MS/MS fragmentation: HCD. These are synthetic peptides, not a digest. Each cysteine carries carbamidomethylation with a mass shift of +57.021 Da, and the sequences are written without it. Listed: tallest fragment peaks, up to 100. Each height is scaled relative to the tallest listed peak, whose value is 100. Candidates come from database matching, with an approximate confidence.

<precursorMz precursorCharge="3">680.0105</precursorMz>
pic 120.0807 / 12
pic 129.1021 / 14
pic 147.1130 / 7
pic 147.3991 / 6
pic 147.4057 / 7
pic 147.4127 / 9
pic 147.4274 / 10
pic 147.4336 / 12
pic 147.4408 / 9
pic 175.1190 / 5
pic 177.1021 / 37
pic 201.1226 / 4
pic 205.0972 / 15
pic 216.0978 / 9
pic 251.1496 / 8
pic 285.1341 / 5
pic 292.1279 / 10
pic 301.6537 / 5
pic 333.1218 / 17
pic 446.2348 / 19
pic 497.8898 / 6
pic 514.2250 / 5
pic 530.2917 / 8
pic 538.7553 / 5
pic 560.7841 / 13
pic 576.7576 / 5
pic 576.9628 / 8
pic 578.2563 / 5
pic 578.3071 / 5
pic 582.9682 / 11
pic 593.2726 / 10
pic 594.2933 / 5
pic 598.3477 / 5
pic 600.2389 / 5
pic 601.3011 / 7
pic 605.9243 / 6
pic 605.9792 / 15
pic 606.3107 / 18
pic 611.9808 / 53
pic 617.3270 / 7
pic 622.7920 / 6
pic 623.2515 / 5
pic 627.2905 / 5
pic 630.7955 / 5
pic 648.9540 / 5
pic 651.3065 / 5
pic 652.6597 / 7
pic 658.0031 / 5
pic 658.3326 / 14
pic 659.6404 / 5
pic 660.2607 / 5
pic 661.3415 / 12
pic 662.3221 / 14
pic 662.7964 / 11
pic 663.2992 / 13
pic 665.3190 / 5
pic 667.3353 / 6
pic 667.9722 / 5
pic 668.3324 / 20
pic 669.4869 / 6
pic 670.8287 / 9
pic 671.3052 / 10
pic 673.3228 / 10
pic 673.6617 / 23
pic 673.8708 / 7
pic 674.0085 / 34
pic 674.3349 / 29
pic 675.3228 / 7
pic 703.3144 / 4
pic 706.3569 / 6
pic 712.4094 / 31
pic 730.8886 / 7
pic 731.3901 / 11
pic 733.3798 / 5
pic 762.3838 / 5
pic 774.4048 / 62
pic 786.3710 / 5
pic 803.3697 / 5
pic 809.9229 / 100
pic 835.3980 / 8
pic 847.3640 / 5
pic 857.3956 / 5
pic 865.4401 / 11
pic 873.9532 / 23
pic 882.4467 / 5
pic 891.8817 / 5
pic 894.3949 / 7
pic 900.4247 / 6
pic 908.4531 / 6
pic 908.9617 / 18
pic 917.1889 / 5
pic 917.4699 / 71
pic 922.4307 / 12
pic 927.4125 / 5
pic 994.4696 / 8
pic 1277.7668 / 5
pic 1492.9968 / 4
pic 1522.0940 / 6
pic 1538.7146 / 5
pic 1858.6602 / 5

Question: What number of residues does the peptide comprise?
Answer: The peptide is 19 residues long.

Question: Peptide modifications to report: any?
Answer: No, none.

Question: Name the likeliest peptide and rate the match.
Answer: {"GFSQASNLLAHQRGHTGEK": 0.99}

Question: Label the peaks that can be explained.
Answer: 147.1130 (y1), 560.7841 (y10++), 617.3270 (y11++), 673.8708 (y12++), 730.8886 (y13++), 774.4048 (y14++), 809.9229 (y15++), 873.9532 (y16++), 582.9682 (y16+++), 917.4699 (y17++), 611.9808 (y17+++), 205.0972 (b2), 292.1279 (b3), 578.2563 (b6), 129.1021 (y1-H2O), 865.4401 (y16-NH3++), 908.9617 (y17-NH3++), 177.1021 (a2), 674.0085 (parent-H2O+++), 674.3349 (parent-NH3+++), 216.0978 (int(SQ)), 120.0807 (immonium F), 731.3901 (y13++ M+1)